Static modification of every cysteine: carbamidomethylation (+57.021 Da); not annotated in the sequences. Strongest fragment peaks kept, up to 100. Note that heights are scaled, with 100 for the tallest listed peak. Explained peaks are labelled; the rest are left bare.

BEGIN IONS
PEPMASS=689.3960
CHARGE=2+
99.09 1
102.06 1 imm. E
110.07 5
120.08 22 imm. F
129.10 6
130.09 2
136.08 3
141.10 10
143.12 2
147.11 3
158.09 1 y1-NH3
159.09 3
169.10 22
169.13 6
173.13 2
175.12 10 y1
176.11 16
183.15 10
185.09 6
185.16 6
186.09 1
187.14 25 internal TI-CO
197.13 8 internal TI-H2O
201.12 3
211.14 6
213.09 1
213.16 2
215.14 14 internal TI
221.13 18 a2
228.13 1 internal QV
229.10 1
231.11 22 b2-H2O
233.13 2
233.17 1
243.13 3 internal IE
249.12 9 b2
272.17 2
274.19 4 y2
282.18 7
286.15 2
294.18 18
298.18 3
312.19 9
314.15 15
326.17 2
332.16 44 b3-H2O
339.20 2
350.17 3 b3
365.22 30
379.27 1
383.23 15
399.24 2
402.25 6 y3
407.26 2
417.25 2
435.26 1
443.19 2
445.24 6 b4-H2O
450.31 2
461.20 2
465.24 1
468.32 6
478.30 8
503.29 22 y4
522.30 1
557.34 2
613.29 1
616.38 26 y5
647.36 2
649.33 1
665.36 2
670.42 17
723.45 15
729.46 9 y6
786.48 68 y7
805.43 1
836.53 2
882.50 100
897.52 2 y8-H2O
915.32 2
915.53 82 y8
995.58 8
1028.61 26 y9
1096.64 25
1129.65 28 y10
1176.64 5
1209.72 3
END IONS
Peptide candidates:
#1 FTTIEGLLTQVR 90%
Mods: none | Monoisotopic mass: 1376.7664 Da | Precursor error: +8.0 ppm | Explained intensity: 51% | Backbone bonds with an ion: 10 of 11

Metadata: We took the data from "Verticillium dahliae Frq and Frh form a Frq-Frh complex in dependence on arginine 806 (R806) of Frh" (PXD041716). Sample organism: Verticillium dahliae JR2. Experimental condition: strain: JR2; material: mycelium; medium: simulated xylem medium; time: 2 days; extract: GFP pull-down eluate. The protein sample was treated with trypsin for digestion. The instrument used was Q Exactive HF. These are deconvoluted peaks, so an ion of higher charge, the precursor included, can appear at its 1+ m/z.